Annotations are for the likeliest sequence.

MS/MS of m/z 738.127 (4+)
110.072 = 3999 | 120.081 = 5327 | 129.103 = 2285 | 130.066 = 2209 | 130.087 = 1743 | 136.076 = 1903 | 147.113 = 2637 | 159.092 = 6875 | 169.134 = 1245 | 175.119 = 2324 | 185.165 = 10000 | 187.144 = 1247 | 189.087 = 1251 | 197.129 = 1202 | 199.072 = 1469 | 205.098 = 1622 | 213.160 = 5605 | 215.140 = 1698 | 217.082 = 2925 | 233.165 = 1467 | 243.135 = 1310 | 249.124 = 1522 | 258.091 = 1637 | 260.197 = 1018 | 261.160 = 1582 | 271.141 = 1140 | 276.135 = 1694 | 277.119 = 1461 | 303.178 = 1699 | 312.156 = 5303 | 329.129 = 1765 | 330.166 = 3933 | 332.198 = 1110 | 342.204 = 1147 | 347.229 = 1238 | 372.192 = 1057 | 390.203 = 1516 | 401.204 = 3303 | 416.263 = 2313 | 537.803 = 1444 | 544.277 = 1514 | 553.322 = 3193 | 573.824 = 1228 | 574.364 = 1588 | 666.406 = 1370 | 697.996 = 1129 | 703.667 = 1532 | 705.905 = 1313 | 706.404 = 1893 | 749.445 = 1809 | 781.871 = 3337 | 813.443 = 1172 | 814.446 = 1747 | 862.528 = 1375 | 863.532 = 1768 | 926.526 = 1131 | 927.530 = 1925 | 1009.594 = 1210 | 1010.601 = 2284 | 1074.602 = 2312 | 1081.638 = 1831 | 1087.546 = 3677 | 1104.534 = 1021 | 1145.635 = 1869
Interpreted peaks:
110.072	immonium H
120.081	immonium F
129.103	y1-H2O
130.087	y1-NH3
136.076	immonium Y
147.113	y1
185.165	a2
213.160	b2
260.197	y2
271.141	int(VNG)
329.129	int(PC[Carbamidomethyl]A)
332.198	int(FLA)
342.204	b3
372.192	int(VNGT)
390.203	int(LEF)
544.277	y9^2+
781.871	y13^2+
1087.546	y9
Putative IDs:
- VLEFLAK[GG]VNGTTPC[Carbamidomethyl]AFPTHYEEALK (0.90)
Modified residues: a diglycine remnant of ubiquitin on K7 and carbamidomethylation on C14
Elemental formula: C134H205N33O40S
Calculated monoisotopic mass: 2948.4742 Da
Intensity explained: 36%
Backbone bonds with an ion: 6 of 24
Protein's organism: Homo sapiens
Precursor neutral mass: 2948.479 Da
Residues the ladder does not order: V1-L2, F4-T12, P13-F16, P17-A23
Likely also present: DTLAFLM[Oxidation]IHLQR, charge 2, m/z 737.40; its peaks: y1 175.119, b2 217.082, y2 303.178, b3 330.166, b4 401.204, y3 416.263, y4 553.322, y5 666.406, y6 813.443, y7 926.526

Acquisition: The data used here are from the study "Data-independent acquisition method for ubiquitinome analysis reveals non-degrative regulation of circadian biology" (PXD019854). The sample was obtained from Homo sapiens. The study develops a data-independent acquisition workflow for antibody-enriched diGly (ubiquitin remnant) peptides and applies it to TNF signaling and the circadian ubiquitinome in human cell lines. The sample: strain: U2OS; material: cells; treatment: MG132 (proteasome inhibitor); dose: 10 µM; time: 4 h; medium: DMEM with 10% fetal bovine serum; extract: diGly (K-ε-GG) antibody enrichment; fraction: pool P2. Peptides were generated by digestion with trypsin. The measurements used Q Exactive as the mass spectrometer and HCD for fragmentation.